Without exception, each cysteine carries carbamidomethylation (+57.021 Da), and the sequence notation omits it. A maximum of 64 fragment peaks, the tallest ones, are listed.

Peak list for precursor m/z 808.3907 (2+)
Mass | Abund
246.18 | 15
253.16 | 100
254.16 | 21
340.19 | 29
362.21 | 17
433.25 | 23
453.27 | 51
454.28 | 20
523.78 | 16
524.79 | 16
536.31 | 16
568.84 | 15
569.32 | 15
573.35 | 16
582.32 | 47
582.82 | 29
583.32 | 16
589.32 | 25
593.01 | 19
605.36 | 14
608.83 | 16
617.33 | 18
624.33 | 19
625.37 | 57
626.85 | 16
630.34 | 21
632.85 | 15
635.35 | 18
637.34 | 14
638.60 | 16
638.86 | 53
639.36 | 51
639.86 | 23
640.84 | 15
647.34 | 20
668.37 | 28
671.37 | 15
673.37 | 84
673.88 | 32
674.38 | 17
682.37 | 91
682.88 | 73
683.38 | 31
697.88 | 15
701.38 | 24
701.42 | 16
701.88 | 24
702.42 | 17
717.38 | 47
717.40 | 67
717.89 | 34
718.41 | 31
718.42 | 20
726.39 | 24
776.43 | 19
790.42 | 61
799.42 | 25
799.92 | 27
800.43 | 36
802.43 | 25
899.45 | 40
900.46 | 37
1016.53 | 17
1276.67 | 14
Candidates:
1) VDFAQRPDSFLSSF (confidence 0.99)
Elemental formula: C74H106N18O23; Theoretical neutral mass: 1614.7678 Da; Error: -0.6 ppm; Matched intensity: 34%; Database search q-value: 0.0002; Protein's organism: Saccharomyces cerevisiae; Specificity: one end was not made by the enzyme; Order taken from the database: V1-D2, Q5-R6, D8-S9, S13-F14
Peaks accounted for: 253.16 [y2], 340.19 [y3], 453.27 [y4], 802.43 [y7], 899.45 [y8], 701.38 [y12²⁺], 362.21 [b3], 433.25 [b4], 717.40 [b6], 1016.53 [b9], 1276.67 [b11], 638.86 [b11²⁺], 682.37 [b12²⁺], 582.32 [b10²⁺ or y5-H2O], 799.42 [precursor-H2O²⁺], 454.28 [y4 13C]

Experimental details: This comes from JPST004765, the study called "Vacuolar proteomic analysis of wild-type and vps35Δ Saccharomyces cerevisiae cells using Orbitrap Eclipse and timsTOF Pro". Sample species: Saccharomyces cerevisiae. Experimental condition: strain: BY4741; material: isolated vacuoles; genotype: wild type; time: stationary phase. Enzyme used for proteolysis: trypsin. Fragments were measured at unit resolution, so match them within 0.5 m/z.